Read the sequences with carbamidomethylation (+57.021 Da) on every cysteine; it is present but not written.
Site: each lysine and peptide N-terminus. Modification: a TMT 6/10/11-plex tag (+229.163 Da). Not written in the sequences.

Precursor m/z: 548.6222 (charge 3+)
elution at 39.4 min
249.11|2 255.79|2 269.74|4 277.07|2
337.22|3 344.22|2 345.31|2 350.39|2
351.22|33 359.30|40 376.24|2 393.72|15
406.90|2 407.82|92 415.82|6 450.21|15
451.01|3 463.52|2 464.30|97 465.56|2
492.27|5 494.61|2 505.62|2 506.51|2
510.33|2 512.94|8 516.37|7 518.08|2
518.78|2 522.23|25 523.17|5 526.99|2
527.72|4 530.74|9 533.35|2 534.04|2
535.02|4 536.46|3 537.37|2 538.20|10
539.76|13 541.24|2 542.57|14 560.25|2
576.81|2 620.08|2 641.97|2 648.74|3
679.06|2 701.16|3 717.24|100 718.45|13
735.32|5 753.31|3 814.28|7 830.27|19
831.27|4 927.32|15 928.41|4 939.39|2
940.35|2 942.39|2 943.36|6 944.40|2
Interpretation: NGHYIIPQMADR
Reliability: confident
Mods: only the fixed ones
Monoisotopic mass: 1642.8453 Da
Share of listed intensity explained: 71%
Observed mass: 1642.845 Da
Residues whose order the peaks leave open: N1-H3, M9-D11
Matched peaks: y(5) = 620.08, y(6) = 717.24, y(6)^2 = 359.30, y(7) = 830.27, y(8) = 943.36, b(3) = 538.20, b(4) = 701.16, b(4)^2 = 351.22, b(5) = 814.28, b(5)^2 = 407.82, b(6) = 927.32, b(6)^2 = 464.30, b(7)^2 = 512.94, b(8)^2 = 576.81, b(11)^2 = 735.32, prec-H2O^3 = 542.57, y(7) isotope = 831.27, b(6) isotope = 928.41, y(8) isotope = 944.40

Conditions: Source species: Mus musculus. For digestion, trypsin was used. Fragmented using CID. Fragments were measured at unit resolution, so match them within 0.5 m/z.